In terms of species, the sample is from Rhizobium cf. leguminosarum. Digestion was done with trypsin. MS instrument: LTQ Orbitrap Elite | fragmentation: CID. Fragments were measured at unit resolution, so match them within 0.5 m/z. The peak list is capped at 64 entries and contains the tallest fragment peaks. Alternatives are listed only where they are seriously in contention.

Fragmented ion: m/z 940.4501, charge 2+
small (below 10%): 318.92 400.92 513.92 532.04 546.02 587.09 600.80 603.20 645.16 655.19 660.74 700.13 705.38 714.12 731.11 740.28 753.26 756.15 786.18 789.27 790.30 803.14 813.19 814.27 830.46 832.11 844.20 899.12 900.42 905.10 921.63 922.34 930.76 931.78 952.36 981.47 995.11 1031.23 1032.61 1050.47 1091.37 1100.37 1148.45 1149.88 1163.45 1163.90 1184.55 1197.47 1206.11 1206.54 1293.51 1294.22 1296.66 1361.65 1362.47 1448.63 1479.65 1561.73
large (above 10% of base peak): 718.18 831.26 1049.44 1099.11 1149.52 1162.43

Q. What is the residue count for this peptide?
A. Residue count: 18.

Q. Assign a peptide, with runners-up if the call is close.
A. DGEVWMIPYGGTAALSGR [firm, 99%]

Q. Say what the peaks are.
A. b5 (587.09) | b6-18 (700.13) | b6 (718.18) | y14(2+) (740.28) | y9 (789.27) | y9 13C (790.30) | a7 (803.14) | b7-18 (813.19) | b7-18 13C (814.27) | b7 (831.26) | b7 13C (832.11) | y11 (1049.44) | y11 13C (1050.47) | b9 (1091.37) | y12 (1162.43) | y12 13C (1163.45) | y13 (1293.51) | y14 (1479.65)

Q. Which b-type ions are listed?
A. b5, b6, b7 and b9.